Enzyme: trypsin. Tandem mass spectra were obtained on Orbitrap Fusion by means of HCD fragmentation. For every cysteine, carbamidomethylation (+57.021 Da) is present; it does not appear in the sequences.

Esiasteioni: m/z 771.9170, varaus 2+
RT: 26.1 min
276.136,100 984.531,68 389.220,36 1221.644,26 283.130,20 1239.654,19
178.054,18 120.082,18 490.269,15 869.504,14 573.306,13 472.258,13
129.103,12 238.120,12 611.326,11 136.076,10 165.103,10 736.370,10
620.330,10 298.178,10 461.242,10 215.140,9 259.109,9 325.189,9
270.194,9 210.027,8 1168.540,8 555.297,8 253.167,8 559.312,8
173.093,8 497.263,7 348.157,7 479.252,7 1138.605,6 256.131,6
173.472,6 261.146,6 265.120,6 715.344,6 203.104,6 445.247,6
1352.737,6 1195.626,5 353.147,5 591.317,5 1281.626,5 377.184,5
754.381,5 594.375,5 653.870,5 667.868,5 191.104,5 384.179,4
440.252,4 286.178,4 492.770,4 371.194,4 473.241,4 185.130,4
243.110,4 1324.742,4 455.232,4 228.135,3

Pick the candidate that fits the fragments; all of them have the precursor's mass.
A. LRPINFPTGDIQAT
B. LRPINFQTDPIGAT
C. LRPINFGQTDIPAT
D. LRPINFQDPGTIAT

Choice D, LRPINFQDPGTIAT.

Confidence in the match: 99%
Explained peaks:
984.531 b8
1221.644 b11-H2O
1239.654 b11
120.082 imm F
869.504 b7
472.258 int(PINF)
238.120 int(PGT-H2O)
611.326 b11-H2O 2+
620.330 b11 2+
325.189 int(PIN)
270.194 b2
253.167 b2-NH3
559.312 y6
173.093 y2-H2O
1138.605 b10
256.131 int(PGT)
715.344 int(PINFQD)
1352.737 b12
594.375 b5
667.868 b12-H2O 2+
191.104 y2
440.252 int(PGTIA)
286.178 y3-H2O
492.770 b8 2+
1324.742 a12